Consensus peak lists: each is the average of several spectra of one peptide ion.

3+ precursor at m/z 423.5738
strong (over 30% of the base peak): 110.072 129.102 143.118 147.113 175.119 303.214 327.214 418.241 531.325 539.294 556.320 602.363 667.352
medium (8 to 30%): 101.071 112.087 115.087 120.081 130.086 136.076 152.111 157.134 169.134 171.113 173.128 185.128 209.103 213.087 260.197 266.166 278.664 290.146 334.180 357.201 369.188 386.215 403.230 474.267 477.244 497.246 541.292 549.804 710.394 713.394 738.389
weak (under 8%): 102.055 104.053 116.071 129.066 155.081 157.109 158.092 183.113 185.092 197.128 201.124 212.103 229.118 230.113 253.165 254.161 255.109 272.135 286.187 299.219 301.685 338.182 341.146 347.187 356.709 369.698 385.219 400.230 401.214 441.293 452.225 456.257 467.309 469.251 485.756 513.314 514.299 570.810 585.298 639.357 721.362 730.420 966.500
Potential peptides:
1) GIRPDQALDRK, probability 0.99
Formula: C53H93N19O17; Theoretical neutral mass: 1267.6997 Da; Matched intensity: 69%; Backbone bonds with an ion: 8 of 10; Protein: Protein tas (tas, P0A9T4); Protein positions: 98-108; Order taken from the database: G1-I2, P4-D5
Marked peaks:
101.07  imm(Q)
112.09  imm(R-NH3)
129.10  y1-H2O+
130.09  y1-NH3+
143.12  a2+
147.11  y1+
152.11  y2++
157.13  int. AL-CO
171.11  b2+
185.09  int. PD-CO
185.13  int. AL
201.12  int. LD-CO
213.09  int. PD
229.12  int. LD
254.16  int. RP
266.17  y4++
272.14  int. DR
286.19  y2-NH3+
299.22  a3+
301.69  y5++
303.21  y2+
327.21  b3+
334.18  b6++
341.15  int. PDQ
356.71  y6-H2O++
357.20  y6-NH3++
369.19  int. RPD
369.70  b7++
385.22  int. LDR
400.23  y3-H2O+
401.21  y3-NH3+
418.24  y3+
456.26  int. ALDR
497.25  int. RPDQ
513.31  y4-H2O+
514.30  y4-NH3+
531.33  y4+
539.29  b5+
541.29  y9-NH3++
549.80  y9++
602.36  y5+
639.36  a6+
667.35  b6+
710.39  a7+
713.39  y6-NH3+
721.36  b7-NH3+
730.42  y6+
738.39  b7+
966.50  b9+

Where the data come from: Derived from Escherichia coli. Fragmentation mode: HCD.